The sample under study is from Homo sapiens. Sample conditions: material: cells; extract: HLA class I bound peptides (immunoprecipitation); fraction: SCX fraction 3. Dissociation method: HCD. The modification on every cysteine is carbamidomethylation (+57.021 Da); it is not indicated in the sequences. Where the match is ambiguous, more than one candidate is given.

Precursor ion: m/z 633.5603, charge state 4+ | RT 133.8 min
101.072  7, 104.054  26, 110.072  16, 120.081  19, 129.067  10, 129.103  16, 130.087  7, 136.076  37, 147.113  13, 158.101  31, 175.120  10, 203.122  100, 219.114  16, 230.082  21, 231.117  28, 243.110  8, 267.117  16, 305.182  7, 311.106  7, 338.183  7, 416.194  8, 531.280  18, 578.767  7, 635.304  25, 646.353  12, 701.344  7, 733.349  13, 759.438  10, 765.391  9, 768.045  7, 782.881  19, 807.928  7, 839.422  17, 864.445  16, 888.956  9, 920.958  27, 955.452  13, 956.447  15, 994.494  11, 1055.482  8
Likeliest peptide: MVAGANFYIVGRDPAGM[+15.9949]PHPETGK
Est. probability: 90%
Modified residues: oxidation on M17
Mass error: +0.9 ppm
Cleavages seen: 11 of 23
Taxon: Homo sapiens
Measured neutral mass: 2530.212 Da
Order not fixed by the main ion series: M1-V2, A3-A5, G11-M17, P18-H19, P20-E21, T22-G23
Peaks accounted for:
147.113	y(1)
305.182	y(3)
531.280	y(5)
765.391	y(7)
733.349	y(14)++
782.881	y(15)++
839.422	y(16)++
920.958	y(17)++
994.494	y(18)++
701.344	y(19)+++
231.117	b(2)
129.103	y(1)-H2O
130.087	y(1)-NH3
888.956	y(17)-CH4SO++
203.122	a(2)
101.072	AG-CO internal
129.067	AG internal
243.110	GAN internal
104.054	immonium M
110.072	immonium H
120.081	immonium F
136.076	immonium Y